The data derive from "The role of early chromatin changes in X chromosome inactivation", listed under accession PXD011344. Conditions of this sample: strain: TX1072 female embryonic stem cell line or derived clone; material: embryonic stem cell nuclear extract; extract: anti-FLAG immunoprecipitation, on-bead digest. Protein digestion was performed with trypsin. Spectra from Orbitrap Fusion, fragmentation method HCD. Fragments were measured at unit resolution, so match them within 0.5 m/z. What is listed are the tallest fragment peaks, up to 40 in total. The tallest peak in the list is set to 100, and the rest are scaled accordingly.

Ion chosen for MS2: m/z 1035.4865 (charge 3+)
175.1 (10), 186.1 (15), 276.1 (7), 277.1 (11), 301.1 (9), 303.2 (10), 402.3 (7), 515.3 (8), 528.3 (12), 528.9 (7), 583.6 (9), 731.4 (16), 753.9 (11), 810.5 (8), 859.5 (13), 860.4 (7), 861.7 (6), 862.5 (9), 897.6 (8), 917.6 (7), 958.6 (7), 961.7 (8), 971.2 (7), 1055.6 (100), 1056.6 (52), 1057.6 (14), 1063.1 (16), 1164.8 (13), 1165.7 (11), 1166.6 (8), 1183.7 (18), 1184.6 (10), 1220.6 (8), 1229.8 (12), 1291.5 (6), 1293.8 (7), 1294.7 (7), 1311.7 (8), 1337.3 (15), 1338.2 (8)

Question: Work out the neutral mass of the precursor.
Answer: The expression (m/z − 1.00728) × 3 evaluates to 3103.438 Da.

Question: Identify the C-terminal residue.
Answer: The residue is arginine (R).

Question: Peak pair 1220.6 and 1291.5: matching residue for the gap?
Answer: Gap: 70.9 | Match: alanine (A) | Residue mass: 71.0

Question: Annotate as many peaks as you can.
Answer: 175.1 [y1], 303.2 [y2], 402.3 [y3], 515.3 [y4], 731.4 [y6], 859.5 [y7], 958.6 [y8], 1055.6 [y9], 528.3 [y9^2+], 1183.7 [y10], 1311.7 [y11], 277.1 [b2], 917.6 [b7], 1220.6 [b10], 1291.5 [b11], 753.9 [b13^2+], 810.5 [b14^2+], 861.7 [b15^2+], 897.6 [b16^2+], 961.7 [b17^2+], 1293.8 [y11-H2O], 1294.7 [y11-NH3], 860.4 [y7 isotope], 1056.6 [y9 isotope], 1184.6 [y10 isotope]

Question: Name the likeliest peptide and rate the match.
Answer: FEFQPHMGDMASQLCAQQPVQSELVQR (0.99)

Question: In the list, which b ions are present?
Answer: b2, b7, b10, b11, b13, b14, b15, b16 and b17.

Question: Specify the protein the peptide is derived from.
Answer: SLIT-ROBO Rho GTPase-activating protein 2 (Srgap2, Q91Z67), residues 343 to 369.